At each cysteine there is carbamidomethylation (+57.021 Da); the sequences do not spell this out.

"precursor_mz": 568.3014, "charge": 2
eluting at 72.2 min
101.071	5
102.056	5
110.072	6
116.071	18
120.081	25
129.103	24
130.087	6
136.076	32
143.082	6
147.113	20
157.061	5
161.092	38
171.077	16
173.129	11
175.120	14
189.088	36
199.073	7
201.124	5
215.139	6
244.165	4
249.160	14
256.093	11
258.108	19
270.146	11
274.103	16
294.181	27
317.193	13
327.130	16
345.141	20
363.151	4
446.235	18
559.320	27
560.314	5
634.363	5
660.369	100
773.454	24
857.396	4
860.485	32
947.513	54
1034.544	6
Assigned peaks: [(175.120, "y1 +R"), (317.193, "y3 +AA"), (446.235, "y4 +Q[Deamidated]"), (559.320, "y5 +L"), (660.369, "y6 +T"), (773.454, "y7 +I"), (860.485, "y8 +S"), (947.513, "y9 +S"), (1034.544, "y10 +S"), (189.088, "b2 +TS"), (363.151, "b4 +SS"), (171.077, "b2-H2O"), (258.108, "b3-H2O"), (345.141, "b4-H2O"), (161.092, "a2"), (143.082, "internal AA"), (173.129, "internal SI-CO"), (201.124, "internal SI"), (215.139, "internal IT")]
Shortlist:
1) TSSSITLQ[Deamidated]AAR | 0.99
Theoretical neutral mass: 1134.5881 Da | Precursor mass error: +0.2 ppm | Matched intensity: 63% | Bonds covered: 9 of 10 | Taxon: Homo sapiens

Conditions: The sample was sourced from Homo sapiens. Conditions of this sample: material: cells; extract: HLA class I bound peptides (immunoprecipitation); fraction: SCX fraction 1. Precursors were fragmented using HCD.